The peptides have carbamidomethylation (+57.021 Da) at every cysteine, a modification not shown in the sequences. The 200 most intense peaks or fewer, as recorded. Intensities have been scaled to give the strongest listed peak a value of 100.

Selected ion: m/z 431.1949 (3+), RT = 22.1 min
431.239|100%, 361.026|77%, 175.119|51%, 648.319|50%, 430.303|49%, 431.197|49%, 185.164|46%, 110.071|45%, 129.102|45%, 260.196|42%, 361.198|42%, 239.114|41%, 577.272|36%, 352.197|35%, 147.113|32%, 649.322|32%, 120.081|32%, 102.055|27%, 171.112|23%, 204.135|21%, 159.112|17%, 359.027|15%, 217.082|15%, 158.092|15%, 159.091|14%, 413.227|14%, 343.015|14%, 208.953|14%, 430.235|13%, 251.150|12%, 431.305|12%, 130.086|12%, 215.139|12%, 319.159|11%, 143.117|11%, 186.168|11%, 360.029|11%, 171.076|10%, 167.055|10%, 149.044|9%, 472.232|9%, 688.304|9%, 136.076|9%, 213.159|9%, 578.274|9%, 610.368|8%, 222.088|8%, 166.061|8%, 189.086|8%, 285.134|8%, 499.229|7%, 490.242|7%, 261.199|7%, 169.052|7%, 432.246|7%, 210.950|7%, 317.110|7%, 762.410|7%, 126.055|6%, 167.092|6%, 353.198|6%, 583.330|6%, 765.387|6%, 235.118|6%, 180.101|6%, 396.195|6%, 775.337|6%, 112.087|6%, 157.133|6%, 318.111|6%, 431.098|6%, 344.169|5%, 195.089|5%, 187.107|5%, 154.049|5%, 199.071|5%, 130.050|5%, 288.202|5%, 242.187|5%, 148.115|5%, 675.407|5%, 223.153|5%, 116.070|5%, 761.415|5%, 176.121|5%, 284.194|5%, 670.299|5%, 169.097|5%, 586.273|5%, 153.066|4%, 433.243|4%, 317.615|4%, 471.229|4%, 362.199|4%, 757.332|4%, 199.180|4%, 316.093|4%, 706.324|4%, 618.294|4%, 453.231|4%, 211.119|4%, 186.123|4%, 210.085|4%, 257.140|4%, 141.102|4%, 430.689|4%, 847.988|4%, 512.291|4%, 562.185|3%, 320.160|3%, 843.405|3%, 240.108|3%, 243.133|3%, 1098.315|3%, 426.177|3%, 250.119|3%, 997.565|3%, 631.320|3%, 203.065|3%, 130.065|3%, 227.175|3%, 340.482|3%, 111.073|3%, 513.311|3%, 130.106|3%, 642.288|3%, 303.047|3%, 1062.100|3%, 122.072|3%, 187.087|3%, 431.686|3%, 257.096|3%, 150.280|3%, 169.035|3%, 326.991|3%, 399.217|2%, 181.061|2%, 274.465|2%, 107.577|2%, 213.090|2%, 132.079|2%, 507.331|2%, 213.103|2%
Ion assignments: y1 175.119, y2 361.198, y3 490.242, y4 577.272, y5 706.324, b2 239.114, b3 352.197, b4 499.229, b4^2+ 250.119, b5 586.273, y1-NH3 158.092, y2-NH3 344.169, y3-H2O 472.232, y5-H2O 688.304, y6-H2O 775.337, a2 211.119, precursor^3+ 431.197, Imm-E 102.055, Imm-H 110.071, Imm-R-NH3 112.087, Imm-W 159.091, Imm-H M+1 111.073, y1 M+1 176.121, b3 M+1 353.198, y2 M+1 362.199, y4 M+1 578.274
Candidate: THLM[Oxidation]SESEWR
Assignment confidence: 99%
Runners-up: none in contention
Calculated monoisotopic mass: 1290.5663 Da; Error: -2.6 ppm; Matched intensity: 28%; From protein: Cyclin-dependent kinases regulatory subunit 1 (CKS1B, P61024); Residues: 35-44; Species: Homo sapiens; Residues the ladder does not order: T1-H2

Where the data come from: Organism: Homo sapiens. The proteins had been digested by trypsin. The spectra come from LTQ Orbitrap Velos, and fragmentation was by HCD.